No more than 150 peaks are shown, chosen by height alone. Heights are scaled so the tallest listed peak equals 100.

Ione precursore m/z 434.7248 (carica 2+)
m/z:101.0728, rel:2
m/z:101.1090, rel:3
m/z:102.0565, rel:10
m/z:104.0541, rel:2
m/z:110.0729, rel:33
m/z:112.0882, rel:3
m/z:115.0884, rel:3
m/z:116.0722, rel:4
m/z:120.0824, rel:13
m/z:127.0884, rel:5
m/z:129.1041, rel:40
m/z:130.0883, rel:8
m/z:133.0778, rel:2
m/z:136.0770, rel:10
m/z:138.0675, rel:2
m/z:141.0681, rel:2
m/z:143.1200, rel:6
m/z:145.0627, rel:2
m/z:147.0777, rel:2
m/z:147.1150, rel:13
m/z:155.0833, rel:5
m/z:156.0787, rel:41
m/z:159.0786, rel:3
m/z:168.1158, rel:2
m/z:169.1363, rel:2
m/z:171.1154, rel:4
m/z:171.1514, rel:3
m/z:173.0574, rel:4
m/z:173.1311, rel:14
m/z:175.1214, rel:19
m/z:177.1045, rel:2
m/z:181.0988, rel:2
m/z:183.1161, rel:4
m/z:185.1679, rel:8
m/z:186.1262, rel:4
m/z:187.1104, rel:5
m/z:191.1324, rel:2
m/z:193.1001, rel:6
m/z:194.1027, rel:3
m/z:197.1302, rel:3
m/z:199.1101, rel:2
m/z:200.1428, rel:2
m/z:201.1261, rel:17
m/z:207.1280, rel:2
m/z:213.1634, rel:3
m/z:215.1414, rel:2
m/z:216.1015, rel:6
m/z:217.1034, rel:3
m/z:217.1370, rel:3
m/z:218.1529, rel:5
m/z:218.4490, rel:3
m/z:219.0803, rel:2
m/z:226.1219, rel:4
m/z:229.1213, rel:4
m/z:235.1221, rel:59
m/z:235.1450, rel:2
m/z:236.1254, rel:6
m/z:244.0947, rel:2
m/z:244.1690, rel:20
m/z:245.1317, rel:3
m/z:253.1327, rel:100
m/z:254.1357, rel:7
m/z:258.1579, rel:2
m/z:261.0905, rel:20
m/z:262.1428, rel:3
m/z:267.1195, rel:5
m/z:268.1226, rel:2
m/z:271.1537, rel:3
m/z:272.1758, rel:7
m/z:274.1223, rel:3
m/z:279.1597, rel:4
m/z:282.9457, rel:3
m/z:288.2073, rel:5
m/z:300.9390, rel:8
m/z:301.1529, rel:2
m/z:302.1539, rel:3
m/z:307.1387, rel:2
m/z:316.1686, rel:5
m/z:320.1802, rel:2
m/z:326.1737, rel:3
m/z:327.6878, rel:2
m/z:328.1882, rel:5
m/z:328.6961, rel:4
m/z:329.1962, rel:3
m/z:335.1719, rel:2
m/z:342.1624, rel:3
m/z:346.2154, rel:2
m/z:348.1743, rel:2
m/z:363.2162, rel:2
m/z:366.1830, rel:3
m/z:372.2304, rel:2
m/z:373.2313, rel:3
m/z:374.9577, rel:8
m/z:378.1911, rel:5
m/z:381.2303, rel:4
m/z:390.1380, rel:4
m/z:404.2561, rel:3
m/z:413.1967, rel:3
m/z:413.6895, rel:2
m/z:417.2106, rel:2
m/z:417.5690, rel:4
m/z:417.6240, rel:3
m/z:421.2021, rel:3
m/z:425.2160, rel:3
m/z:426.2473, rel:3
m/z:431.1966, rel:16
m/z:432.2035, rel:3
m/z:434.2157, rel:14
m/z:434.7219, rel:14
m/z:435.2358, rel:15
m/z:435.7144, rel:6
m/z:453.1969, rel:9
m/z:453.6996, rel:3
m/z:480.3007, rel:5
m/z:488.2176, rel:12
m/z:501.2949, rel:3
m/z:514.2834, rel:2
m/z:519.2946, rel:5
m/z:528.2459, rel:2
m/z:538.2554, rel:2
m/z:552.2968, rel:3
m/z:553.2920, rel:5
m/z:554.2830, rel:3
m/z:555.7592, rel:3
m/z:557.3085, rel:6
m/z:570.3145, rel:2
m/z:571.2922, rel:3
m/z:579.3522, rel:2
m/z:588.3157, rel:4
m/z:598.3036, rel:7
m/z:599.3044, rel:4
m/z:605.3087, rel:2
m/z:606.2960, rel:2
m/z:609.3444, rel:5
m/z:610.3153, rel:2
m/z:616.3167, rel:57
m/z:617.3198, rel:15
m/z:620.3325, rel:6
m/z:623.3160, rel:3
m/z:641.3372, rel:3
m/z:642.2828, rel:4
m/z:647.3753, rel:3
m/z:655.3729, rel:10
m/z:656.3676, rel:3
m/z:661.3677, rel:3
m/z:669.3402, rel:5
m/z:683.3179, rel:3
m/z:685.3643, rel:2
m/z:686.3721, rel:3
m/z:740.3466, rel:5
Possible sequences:
1. KGPFADPH | medium
Neutral mass: 867.435 Da
Explained peaks: a1+ (101.1090), H immonium (110.0729), F immonium (120.0824), y1-H2O+ (138.0675), y1+ (156.0787), b2-H2O+ (168.1158), b2+ (186.1262), y2-H2O+ (235.1221), y2-H2O+ isotope (236.1254), y2+ (253.1327), y2+ isotope (254.1357), int. GPF (302.1539), int. PFA (316.1686), y6++ (342.1624), int. PFAD (431.1966), int. PFAD isotope (432.2035), precursor++ (434.7219), b6-H2O+ (598.3036), b6-H2O+ isotope (599.3044), b6+ (616.3167), b6+ isotope (617.3198), y6+ (683.3179), y7+ (740.3466)

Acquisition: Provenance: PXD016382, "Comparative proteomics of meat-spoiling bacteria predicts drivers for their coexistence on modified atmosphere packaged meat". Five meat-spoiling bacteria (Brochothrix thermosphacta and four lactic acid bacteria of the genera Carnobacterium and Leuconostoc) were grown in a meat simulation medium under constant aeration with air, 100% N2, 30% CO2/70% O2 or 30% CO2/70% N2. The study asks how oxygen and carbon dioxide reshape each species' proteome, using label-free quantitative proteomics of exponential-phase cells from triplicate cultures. The digesting enzyme was trypsin. Instrument: Q Exactive HF-X, HCD.